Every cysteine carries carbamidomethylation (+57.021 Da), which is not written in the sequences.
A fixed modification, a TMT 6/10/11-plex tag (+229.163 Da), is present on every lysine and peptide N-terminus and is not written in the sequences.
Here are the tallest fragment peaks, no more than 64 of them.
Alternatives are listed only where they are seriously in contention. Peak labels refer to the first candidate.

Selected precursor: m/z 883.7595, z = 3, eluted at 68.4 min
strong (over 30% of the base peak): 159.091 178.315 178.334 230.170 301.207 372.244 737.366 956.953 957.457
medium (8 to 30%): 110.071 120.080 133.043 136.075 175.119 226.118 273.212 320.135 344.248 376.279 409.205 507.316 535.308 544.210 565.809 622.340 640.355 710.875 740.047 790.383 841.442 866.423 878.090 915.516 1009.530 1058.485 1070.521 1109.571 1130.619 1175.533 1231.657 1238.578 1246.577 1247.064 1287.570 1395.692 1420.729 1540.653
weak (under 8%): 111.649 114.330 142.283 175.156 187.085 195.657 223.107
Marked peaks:
y1 +R: 175.12
y5: 915.52
y7 +SQ: 1130.62
y7(2+): 565.81
y8 +T: 1231.66
y11(2+) +CGM: 790.38
y13(2+) +FW: 956.95
b1 +A: 301.21
b2 +A: 372.24
b3 +Y: 535.31
b4 +S: 622.34
b5 +N(+0.98): 737.37
b7 +FW: 1070.52
b9 +CG: 1287.57
b6-H2O: 866.42
a1: 273.21
a2: 344.25
a3: 507.32
parent-NH3(3+): 878.09
imm(F): 120.08
imm(C(cam)): 133.04
imm(Y): 136.08
imm(W): 159.09
cleaved tag: 230.17
y13(2+) isotope: 957.46
Best match: AAYSN(+0.98)FWCGMTSQGYYKR
Estimated probability: 0.99
PTMs: deamidation on N5 | Chemical formula: C114[13C]8H175N27[15N]2O33S2 | Calculated mass: 2648.2558 Da | Precursor error: +0.3 ppm | Matched intensity: 64% | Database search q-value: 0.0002 | From protein: Procollagen galactosyltransferase 1 (COLGALT1, Q8NBJ5) | Organism: Homo sapiens | Precursor neutral mass: 2648.257 Da | Order not shown by the fragments: F6-W7, C8-G9, S12-Q13, G14-K17

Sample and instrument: The biological source of the sample is Homo sapiens. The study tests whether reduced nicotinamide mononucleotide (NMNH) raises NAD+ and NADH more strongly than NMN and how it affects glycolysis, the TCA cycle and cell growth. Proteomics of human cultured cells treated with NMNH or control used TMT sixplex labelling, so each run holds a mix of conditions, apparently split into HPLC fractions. Recorded for this sample: material: cultured cells. The digesting enzyme was trypsin. These are HCD spectra acquired on Orbitrap Fusion Lumos.